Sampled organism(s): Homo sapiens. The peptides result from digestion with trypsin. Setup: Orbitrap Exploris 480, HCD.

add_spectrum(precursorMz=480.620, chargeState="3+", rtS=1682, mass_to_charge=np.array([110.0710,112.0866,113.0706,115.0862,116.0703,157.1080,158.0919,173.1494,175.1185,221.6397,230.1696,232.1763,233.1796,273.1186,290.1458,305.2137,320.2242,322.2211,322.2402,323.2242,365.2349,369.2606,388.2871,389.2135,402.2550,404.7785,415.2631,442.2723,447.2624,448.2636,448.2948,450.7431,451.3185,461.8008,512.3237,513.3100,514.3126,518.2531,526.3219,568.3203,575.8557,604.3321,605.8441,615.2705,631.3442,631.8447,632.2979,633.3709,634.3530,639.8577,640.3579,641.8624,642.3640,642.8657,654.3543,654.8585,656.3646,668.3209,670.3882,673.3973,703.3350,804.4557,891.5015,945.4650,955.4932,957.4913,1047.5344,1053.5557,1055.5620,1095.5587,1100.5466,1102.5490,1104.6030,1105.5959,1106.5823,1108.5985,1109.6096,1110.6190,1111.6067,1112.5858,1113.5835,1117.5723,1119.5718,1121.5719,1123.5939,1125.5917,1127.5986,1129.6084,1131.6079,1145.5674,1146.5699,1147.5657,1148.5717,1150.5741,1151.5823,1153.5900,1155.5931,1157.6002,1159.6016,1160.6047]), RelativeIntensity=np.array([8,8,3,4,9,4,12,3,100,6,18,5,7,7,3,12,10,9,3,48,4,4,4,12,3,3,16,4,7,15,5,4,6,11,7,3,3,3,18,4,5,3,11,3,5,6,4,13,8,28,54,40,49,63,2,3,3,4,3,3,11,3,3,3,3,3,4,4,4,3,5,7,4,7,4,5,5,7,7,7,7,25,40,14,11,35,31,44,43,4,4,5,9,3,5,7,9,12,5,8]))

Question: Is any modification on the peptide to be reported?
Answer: Yes, this peptide carries a TMTpro tag on the N-terminus and a TMTpro tag on K1.

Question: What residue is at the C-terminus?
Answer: R = arginine.

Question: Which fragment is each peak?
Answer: 175.1185: y1 +R | 290.1458: y2 +D | 389.2135: y3 +V | 518.2531: y4 +E | 632.2979: y5 +N | 703.3350: y6 +A | 369.2606: b1²⁺ +[+304.2071]-K[+304.2071] | 404.7785: b2²⁺ +A | 461.8008: b3²⁺ +N | 526.3219: b4²⁺ +E | 575.8557: b5²⁺ +V | 633.3709: b6²⁺ +D | 157.1080: y1-H2O | 158.0919: y1-NH3 | 273.1186: y2-NH3 | 615.2705: y5-NH3 | 112.0866: R-NH3 immonium | 305.2137: intact tag

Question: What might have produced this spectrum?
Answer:
1) [+304.2071]-K[+304.2071]ANEVDR [99%]

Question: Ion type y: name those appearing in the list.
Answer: y1, y2, y3, y4, y5 and y6.

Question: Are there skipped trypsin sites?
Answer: Cleavage did not occur after K1; the total is 1.